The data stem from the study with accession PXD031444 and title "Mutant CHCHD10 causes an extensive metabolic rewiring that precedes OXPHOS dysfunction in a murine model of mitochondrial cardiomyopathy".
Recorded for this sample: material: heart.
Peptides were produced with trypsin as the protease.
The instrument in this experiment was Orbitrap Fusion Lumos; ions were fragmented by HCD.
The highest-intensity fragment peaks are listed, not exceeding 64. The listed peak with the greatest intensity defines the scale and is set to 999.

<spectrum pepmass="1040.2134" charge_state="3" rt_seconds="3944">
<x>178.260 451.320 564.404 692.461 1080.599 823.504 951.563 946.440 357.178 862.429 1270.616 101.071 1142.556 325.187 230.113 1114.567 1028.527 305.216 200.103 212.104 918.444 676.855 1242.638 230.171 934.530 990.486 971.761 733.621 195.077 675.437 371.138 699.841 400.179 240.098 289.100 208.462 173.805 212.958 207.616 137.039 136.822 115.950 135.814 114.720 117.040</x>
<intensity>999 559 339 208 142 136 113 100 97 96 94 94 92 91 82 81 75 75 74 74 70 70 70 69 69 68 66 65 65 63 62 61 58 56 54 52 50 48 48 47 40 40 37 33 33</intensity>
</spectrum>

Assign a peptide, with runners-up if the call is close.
{"NPSTNFREPVQQLTQAQVEQMQLK[TMTpro]": "99%"}

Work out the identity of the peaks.
451.32  y1
564.40  y2
692.46  y3
823.50  y4
951.56  y5
1080.60  y6
212.10  b2
400.18  b4
946.44  b8
1142.56  b10
1270.62  b11
699.84  b12++
675.44  y3-NH3
934.53  y5-NH3
195.08  b2-NH3
862.43  b15-NH3++
918.44  a8
1114.57  a10
200.10  int(QA)
230.11  int(TQ)
325.19  int(PVQ)
357.18  int(QVE)
101.07  immonium Q
305.22  cleaved tag

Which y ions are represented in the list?
y1, y2, y3, y4, y5 and y6.

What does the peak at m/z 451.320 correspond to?
The ion y1 gives the peak at m/z 451.320; it corresponds to the last residue (K), charge 1+.